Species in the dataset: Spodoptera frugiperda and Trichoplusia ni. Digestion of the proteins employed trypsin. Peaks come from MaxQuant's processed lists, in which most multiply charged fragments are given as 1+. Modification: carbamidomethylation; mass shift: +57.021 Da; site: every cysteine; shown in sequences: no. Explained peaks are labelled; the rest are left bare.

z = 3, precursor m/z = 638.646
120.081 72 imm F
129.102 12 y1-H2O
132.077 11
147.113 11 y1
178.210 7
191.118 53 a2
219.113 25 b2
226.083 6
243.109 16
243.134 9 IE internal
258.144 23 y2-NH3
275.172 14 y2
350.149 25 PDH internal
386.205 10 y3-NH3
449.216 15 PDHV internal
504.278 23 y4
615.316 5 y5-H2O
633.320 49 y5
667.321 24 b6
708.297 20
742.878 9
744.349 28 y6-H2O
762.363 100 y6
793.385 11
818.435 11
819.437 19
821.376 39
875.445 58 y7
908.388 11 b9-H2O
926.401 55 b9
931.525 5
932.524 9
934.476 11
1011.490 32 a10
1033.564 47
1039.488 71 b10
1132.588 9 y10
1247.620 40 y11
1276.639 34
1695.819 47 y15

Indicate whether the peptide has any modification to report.
Yes. Present: deamidation on N7.

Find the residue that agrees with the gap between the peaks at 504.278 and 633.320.
Observed 129.042, residue mass 129.043, matched to glutamate (E).

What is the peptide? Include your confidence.
FAPDHVN[+0.9840]SGIIEETQQK 0.98

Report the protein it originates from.
U3 small nucleolar RNA-associated protein 15 homolog (LOC113503517, A0A7E5WMH5, Trichoplusia ni), residues 338 to 354.

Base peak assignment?
Ion y6 is the peak at m/z 762.363: the last 6 residues (EETQQK), charge 1+.

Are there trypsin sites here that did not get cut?
There are none.

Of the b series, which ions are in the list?
b2, b6, b9 and b10.